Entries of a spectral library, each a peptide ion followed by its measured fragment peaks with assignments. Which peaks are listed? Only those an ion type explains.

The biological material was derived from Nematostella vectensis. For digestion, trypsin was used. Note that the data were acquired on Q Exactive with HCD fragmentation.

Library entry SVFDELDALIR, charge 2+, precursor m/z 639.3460
- m/z 102.056, Int. 47 "imm E"
- m/z 120.081, Int. 739 "imm F"
- m/z 159.113, Int. 1000 "a2"
- m/z 175.120, Int. 139 "y1"
- m/z 187.108, Int. 380 "b2"
- m/z 235.109, Int. 115 "int(FD-CO)"
- m/z 245.077, Int. 32 "int(DE)"
- m/z 263.104, Int. 203 "int(FD)"
- m/z 288.203, Int. 61 "y2"
- m/z 358.163, Int. 37 "int(DEL)"
- m/z 392.147, Int. 90 "int(FDE)"
- m/z 401.288, Int. 59 "y3"
- m/z 472.327, Int. 199 "y4"
- m/z 587.352, Int. 306 "y5"
- m/z 700.438, Int. 263 "y6"
- m/z 811.466, Int. 35 "y7-H2O"
- m/z 829.482, Int. 259 "y7"
- m/z 944.507, Int. 399 "y8"
- m/z 1091.577, Int. 486 "y9"
Estimated probability: 99%

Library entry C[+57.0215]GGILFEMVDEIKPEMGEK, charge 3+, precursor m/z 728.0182
- m/z 190.065, Int. 94 "a2"
- m/z 218.060, Int. 320 "b2"
- m/z 227.176, Int. 51 "int(IL)"
- m/z 228.135, Int. 78 "int(GGI)"
- m/z 233.166, Int. 137 "int(LF-CO)"
- m/z 249.124, Int. 59 "int(FE-CO)"
- m/z 261.160, Int. 134 "int(LF)"
- m/z 275.082, Int. 1000 "b3"
- m/z 277.119, Int. 191 "int(FE)"
- m/z 333.178, Int. 66 "y3"
- m/z 341.219, Int. 59 "int(GGIL)"
- m/z 360.171, Int. 396 "a4"
- m/z 388.166, Int. 263 "b4"
- m/z 390.206, Int. 118 "int(LFE)"
- m/z 408.160, Int. 83 "int(FEM)"
- m/z 464.218, Int. 108 "y4"
- m/z 475.188, Int. 61 "int(EMVD)"
- m/z 672.305, Int. 51 "y6-H2O"
- m/z 690.316, Int. 492 "y6"
- m/z 703.341, Int. 76 "y12^2"
- m/z 767.863, Int. 100 "y13^2"
- m/z 818.410, Int. 198 "y7"
- m/z 841.399, Int. 201 "y14^2"
- m/z 897.943, Int. 143 "y15^2"
- m/z 898.441, Int. 194 "y15^2 iso1"
- m/z 931.490, Int. 86 "y8"
- m/z 1060.545, Int. 74 "y9"
- m/z 1175.568, Int. 237 "y10"
- m/z 1274.626, Int. 126 "y11"
- m/z 1405.677, Int. 79 "y12"
- m/z 1534.706, Int. 50 "y13"
Estimated probability: 99%